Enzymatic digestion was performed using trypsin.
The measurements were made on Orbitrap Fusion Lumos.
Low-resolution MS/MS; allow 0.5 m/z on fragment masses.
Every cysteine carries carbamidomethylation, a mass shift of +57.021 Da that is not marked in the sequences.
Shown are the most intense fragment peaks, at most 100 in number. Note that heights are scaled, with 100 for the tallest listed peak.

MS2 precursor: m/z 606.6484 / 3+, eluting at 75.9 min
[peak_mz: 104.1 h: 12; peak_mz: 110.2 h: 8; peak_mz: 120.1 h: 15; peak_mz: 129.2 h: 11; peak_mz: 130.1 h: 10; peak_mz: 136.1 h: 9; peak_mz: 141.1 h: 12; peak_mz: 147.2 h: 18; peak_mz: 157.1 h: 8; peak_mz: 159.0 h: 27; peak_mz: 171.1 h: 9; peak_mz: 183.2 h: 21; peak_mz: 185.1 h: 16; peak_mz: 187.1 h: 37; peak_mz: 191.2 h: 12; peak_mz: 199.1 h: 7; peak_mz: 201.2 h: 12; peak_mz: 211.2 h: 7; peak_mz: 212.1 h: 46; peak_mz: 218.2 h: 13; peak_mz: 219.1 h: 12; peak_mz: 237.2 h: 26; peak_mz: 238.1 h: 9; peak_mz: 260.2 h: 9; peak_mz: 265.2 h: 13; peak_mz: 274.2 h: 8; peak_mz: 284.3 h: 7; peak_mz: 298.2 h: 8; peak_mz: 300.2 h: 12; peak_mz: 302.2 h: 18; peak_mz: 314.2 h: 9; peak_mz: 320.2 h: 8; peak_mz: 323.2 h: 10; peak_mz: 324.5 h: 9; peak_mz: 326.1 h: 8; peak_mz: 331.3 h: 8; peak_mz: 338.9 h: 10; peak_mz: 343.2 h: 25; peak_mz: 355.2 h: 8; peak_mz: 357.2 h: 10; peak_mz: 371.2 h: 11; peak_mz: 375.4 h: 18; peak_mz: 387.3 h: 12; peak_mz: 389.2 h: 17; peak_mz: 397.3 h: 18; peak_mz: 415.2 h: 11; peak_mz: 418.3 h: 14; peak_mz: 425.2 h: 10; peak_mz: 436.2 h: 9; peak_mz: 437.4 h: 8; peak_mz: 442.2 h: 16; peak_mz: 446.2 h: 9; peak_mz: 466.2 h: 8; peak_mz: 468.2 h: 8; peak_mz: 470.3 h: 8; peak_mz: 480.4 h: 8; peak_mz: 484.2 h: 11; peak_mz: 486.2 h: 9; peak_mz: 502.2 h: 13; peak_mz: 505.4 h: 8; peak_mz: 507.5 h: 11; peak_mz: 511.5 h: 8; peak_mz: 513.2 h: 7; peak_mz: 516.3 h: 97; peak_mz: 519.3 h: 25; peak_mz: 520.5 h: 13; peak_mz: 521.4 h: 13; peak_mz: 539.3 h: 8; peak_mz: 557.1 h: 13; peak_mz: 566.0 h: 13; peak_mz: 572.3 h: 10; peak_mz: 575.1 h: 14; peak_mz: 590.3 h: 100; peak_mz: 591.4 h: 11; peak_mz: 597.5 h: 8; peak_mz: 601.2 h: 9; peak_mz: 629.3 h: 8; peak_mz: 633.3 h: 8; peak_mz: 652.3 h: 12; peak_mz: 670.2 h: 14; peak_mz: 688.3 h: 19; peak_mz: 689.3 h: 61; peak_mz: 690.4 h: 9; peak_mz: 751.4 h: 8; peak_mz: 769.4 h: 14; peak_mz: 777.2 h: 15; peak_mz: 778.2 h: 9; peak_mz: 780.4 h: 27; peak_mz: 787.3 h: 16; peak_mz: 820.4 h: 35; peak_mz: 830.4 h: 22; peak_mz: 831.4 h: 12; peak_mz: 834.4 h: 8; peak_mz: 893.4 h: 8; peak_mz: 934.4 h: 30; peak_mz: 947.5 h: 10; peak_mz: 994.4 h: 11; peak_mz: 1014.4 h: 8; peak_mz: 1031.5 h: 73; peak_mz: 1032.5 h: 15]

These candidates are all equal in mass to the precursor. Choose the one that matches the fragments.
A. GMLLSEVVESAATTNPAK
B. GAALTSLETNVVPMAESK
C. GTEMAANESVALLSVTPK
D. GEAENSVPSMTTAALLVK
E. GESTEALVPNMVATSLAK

GESTEALVPNMVATSLAK, option E.

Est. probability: 0.99
Fragment ions:
  104.1 imm. M
  147.2 y1
  159.0 a2
  187.1 b2
  218.2 y2
  260.2 y5²⁺
  274.2 b3
  314.2 y3-NH3
  331.3 y3
  418.3 y4
  486.2 b5-H2O
  502.2 y5-NH3
  516.3 y10²⁺
  519.3 y5
  557.1 b6-H2O
  566.0 y11²⁺
  572.3 y6-H2O
  590.3 y6
  591.4 y6 iso1
  688.3 b7
  689.3 y7
  690.4 y7 iso1
  787.3 b8
  820.4 y8
  934.4 y9
  1014.4 y10-NH3
  1031.5 y10
  1032.5 y10 iso1